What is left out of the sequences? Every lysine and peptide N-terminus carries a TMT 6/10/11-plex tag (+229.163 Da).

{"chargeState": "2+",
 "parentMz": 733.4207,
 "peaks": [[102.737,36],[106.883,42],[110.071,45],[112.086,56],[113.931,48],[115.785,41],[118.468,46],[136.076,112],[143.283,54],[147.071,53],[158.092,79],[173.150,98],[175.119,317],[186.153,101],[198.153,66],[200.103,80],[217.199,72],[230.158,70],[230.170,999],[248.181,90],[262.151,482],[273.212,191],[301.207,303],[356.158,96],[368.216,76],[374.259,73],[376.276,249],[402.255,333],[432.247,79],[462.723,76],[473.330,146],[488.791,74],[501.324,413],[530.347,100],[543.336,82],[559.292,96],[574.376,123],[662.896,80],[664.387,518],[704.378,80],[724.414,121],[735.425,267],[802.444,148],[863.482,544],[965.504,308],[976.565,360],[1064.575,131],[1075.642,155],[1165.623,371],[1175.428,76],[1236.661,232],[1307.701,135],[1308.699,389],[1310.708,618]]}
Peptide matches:
1) ATVYAQLVESR | probable
Modifications: only the fixed ones
Chemical formula: C62[13C]4H109N16[15N]O20
Calculated mass: 1464.8139 Da
Mass error: +8.8 ppm
Intensity explained: 65%
Backbone bonds with an ion: 10 of 10
Organism: Canis lupus
Fragment annotation: 112.086 (R-NH3 immonium), 136.076 (Y immonium), 158.092 (y1-NH3+), 175.119 (y1+), 200.103 (internal-AQ), 230.170 (cleaved tag), 262.151 (y2+), 273.212 (a1+), 301.207 (b1+), 374.259 (a2+), 402.255 (b2+), 473.330 (a3+), 501.324 (b3+), 664.387 (b4+), 724.414 (parent-H2O++), 735.425 (b5+), 802.444 (y7+), 863.482 (b6+), 965.504 (y8+), 976.565 (b7+), 1064.575 (y9+), 1075.642 (b8+), 1165.623 (y10+)

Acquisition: The sample was taken from Canis lupus familiaris. The proteins had been digested by trypsin. Instrument = Orbitrap Fusion Lumos.